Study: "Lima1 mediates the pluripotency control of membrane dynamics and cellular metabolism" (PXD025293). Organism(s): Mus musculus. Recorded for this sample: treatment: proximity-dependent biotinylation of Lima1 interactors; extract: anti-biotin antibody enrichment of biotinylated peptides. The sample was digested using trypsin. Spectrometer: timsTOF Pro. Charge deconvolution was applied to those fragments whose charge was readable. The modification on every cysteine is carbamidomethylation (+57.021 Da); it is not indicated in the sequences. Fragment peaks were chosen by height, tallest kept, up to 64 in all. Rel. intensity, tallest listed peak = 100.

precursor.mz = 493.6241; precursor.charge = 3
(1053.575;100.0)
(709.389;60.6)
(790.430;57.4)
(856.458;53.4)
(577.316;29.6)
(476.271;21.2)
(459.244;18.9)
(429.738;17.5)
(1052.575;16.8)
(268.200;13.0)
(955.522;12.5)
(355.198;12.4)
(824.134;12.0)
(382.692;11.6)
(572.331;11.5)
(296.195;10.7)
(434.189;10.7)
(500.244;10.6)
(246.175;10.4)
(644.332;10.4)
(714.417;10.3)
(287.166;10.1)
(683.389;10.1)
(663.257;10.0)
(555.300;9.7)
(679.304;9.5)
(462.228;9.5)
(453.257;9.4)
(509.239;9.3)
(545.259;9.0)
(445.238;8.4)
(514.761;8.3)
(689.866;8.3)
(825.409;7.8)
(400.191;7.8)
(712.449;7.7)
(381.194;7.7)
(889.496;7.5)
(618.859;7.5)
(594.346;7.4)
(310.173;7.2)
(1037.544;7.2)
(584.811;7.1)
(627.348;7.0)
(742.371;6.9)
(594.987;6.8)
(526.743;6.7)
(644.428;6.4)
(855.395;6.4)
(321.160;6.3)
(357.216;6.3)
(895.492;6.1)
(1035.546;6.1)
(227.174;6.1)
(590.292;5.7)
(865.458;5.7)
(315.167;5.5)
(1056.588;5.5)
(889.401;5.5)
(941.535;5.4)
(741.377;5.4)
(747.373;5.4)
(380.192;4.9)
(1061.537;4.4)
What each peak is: 459.244 y3, 572.331 y4, 709.389 y5, 355.198 y5(2+), 856.458 y6, 955.522 y7, 1052.575 y8, 683.389 y11(2+), 227.174 b2, 555.300 y4-NH3, 1035.546 y8-NH3, 296.195 VPV internal
Top candidate: IITVPVFHLFHR
Assignment confidence: 98%
Mods: none; Molecular formula: C73H111N19O14; Share of listed intensity explained: 28%; Backbone bonds with an ion: 8 of 11; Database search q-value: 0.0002; Organism: Mus musculus; Neutral mass: 1477.850 Da; Order not fixed by the main ion series: T3-V4, F10-R12